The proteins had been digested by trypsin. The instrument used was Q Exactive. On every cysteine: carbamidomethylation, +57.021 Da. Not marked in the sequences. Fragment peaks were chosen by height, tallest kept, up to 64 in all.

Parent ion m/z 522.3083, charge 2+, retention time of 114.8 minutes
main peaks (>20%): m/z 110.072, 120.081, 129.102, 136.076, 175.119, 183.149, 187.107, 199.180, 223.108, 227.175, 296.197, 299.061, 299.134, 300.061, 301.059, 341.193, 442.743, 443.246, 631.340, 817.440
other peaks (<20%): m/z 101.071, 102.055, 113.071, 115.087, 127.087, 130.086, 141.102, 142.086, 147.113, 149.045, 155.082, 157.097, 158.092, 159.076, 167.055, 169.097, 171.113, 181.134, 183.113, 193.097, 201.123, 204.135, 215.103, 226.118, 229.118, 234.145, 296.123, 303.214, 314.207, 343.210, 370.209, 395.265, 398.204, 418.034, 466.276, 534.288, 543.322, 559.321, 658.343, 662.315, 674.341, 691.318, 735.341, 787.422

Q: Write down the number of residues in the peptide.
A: The peptide is 11 residues long.

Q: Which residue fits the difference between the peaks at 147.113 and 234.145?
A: With a residue mass of 87.032, serine (S) matches the gap of 87.032.

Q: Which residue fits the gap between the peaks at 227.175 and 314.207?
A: The spacing comes out at 87.032. That corresponds to serine (S), residue mass 87.032.

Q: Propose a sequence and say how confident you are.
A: LISVPSGGVSK (prob. 0.99)

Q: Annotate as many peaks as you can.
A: a2 (199.180), y7 (631.340), y9 (817.440), y1-H2O (129.102), b3-H2O (296.197), b2 (227.175), internal-PSGG (299.134), y1 (147.113), y1-NH3 (130.086), b4-H2O (395.265), internal-PSGGV (398.204), b3 (314.207), y2 (234.145), y6 (534.288)

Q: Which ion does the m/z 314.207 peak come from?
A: m/z 314.207, ion b3, the first 3 residues (LIS), charge 1+.